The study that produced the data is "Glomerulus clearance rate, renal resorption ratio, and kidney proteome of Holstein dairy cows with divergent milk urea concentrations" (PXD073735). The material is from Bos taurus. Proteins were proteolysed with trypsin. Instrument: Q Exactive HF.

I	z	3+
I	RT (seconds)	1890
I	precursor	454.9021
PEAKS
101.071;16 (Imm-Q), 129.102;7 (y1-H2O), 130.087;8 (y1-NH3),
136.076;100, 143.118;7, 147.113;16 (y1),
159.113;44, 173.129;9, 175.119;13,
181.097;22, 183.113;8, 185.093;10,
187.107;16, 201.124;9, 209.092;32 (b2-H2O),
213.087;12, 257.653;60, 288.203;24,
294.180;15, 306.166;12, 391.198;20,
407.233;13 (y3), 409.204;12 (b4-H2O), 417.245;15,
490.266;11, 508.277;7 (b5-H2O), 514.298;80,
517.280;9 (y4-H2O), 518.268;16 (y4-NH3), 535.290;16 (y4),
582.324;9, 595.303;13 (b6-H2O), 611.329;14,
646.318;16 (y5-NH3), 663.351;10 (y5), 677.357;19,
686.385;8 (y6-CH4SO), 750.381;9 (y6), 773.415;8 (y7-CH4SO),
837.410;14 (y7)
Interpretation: EPISVSSQQM[+15.9949]LK, 0.99
Modified residues: oxidation on M10 | Calculated mass: 1361.6861 Da | Error: -1.2 ppm | Organism: Bos taurus | Precursor neutral mass: 1361.684 Da | Order not shown by the fragments: E1-V5, M10-L11